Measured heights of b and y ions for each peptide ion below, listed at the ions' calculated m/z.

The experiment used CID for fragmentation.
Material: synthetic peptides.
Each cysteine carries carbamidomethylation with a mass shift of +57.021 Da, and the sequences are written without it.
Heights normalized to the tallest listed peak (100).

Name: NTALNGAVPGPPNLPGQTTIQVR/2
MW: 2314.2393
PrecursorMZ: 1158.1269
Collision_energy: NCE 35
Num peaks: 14
710.899 1 y13^2
717.425 1 y6
741.389 6 b8
787.936 4 y15^2
837.470 2 y16^2
999.558 11 y9
1112.642 2 y10
1316.696 5 b14
1420.791 5 y13
1477.812 2 y14
1574.865 100 y15
1673.933 4 y16
1801.992 1 y18
1914.008 2 b20

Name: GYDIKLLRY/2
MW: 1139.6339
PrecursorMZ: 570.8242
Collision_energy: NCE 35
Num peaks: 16
221.092 13 b2
336.119 70 b3
338.182 17 y2
346.726 8 y5^2
403.268 43 y6^2
449.203 13 b4
451.266 35 y3
460.782 40 y7^2
480.287 81 b8^2
542.313 6 y8^2
564.350 88 y4
690.382 14 b6
692.445 100 y5
803.466 11 b7
805.529 30 y6
920.556 18 y7

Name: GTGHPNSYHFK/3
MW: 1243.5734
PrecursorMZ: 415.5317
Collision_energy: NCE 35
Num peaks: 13
159.076 5 b2
294.181 2 y2
353.157 4 b4
398.193 2 y6^2
431.240 4 y3
446.719 29 y7^2
476.207 2 b9^2
515.249 4 y8^2
543.759 100 y9^2
549.741 4 b10^2
594.303 4 y4
681.336 1 y5
892.431 5 y7

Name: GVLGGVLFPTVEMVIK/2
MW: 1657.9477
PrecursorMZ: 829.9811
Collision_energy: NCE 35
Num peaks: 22
327.203 3 b4
384.224 4 b5
483.293 23 b6
490.306 3 y4
596.377 35 b7
619.348 4 y5
695.394 3 y13^2
743.445 51 b8
751.936 15 y14^2
801.470 2 y15^2
819.464 1 y7
916.517 98 y8
1040.614 2 b11
1063.586 100 y9
1169.656 2 b12
1176.670 74 y10
1275.738 6 y11
1300.697 1 b13
1332.760 5 y12
1389.781 5 y13
1399.765 2 b14
1512.849 3 b15

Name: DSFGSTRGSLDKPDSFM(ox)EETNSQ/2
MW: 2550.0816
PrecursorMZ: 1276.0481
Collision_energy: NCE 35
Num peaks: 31
751.337 6 b7
808.358 3 b8
854.320 3 y7
895.390 6 b9
978.934 3 y17^2
987.431 3 b18^2
1001.388 2 y8
1008.474 26 b10
1029.458 3 y18^2
1051.952 5 b19^2
1072.974 3 y19^2
1088.420 11 y9
1101.484 6 y20^2
1102.476 5 b20^2
1123.501 100 b11
1159.498 12 b21^2
1175.019 3 y21^2
1203.014 5 b22^2
1203.447 9 y10
1218.535 68 y22^2
1251.596 48 b12
1300.500 20 y11
1348.649 9 b13
1428.595 32 y12
1463.676 45 b14
1543.622 3 y13
1550.708 3 b15
1656.706 2 y14
1697.777 5 b16
1800.759 2 y16
1844.812 2 b17

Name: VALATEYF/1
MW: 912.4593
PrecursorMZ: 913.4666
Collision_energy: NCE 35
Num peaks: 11
284.197 1 b3
329.150 4 y2
355.234 2 b4
456.282 4 b5
458.192 1 y3
559.240 9 y4
585.324 44 b6
630.277 7 y5
743.361 20 y6
748.388 100 b7
814.398 1 y7

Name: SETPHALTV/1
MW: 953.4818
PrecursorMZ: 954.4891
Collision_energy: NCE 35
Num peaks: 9
318.130 2 b3
415.182 1 b4
540.314 9 y5
552.241 14 b5
623.278 46 b6
637.367 59 y6
736.362 100 b7
738.414 17 y7
837.410 67 b8

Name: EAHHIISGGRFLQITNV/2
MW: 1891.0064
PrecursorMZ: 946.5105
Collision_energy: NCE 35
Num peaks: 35
333.177 2 y3
338.146 7 b3
446.261 3 y4
475.205 14 b4
552.812 1 y10^2
574.320 8 y5
588.289 31 b5
603.312 2 b11^2
659.854 7 b12^2
687.404 2 y6
701.373 29 b6
709.412 2 y13^2
723.884 48 b13^2
777.941 20 y14^2
780.426 85 b14^2
788.405 12 b7
830.950 28 b15^2
834.472 3 y7
845.426 4 b8
846.471 56 y15^2
881.989 21 y16^2
887.971 100 b16^2
902.448 5 b9
990.573 4 y8
1047.595 10 y9
1058.549 10 b10
1104.616 30 y10
1191.648 65 y11
1205.617 8 b11
1304.732 77 y12
1318.702 25 b12
1417.816 34 y13
1446.760 10 b13
1554.875 18 y14
1559.844 6 b14

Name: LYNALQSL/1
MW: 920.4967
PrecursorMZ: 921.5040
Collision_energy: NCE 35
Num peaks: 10
347.193 5 y3
391.198 5 b3
460.277 8 y4
462.235 20 b4
531.314 15 y5
575.319 67 b5
645.357 22 y6
703.377 100 b6
790.409 67 b7
808.420 6 y7

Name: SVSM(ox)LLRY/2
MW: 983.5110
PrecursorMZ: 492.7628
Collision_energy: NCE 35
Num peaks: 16
182.081 22 y1
187.108 23 b2
274.140 3 b3
338.182 57 y2
356.197 2 y5^2
399.713 100 y6^2
402.226 57 b7^2
421.175 5 b4
449.247 3 y7^2
451.266 29 y3
534.259 10 b5
564.350 20 y4
647.343 19 b6
711.386 7 y5
798.418 95 y6
803.444 49 b7

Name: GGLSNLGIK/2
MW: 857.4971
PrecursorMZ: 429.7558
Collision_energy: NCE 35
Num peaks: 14
147.113 12 y1
228.134 19 b3
260.197 5 y2
315.166 12 b4
316.192 2 y6^2
317.218 19 y3
372.734 71 y7^2
401.245 5 y8^2
542.293 5 b6
544.345 27 y5
599.315 2 b7
631.377 100 y6
712.399 13 b8
744.461 6 y7

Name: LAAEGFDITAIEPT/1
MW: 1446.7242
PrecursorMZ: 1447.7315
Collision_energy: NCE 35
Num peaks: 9
704.325 4 b7
744.414 2 y7
817.409 8 b8
918.457 11 b9
989.494 31 b10
1102.578 57 b11
1231.620 100 b12
1263.610 1 y12
1328.673 4 b13

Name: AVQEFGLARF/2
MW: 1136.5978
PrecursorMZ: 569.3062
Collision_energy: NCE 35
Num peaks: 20
166.086 1 y1
171.113 1 b2
299.171 5 b3
322.187 11 y2
355.703 1 y6^2
393.224 17 y3
428.214 7 b4
484.253 33 y8^2
486.767 100 b9^2
506.309 7 y4
533.788 5 y9^2
563.330 20 y5
575.282 4 b5
632.304 3 b6
710.398 14 y6
745.388 7 b7
816.425 8 b8
839.441 12 y7
967.500 7 y8
972.526 12 b9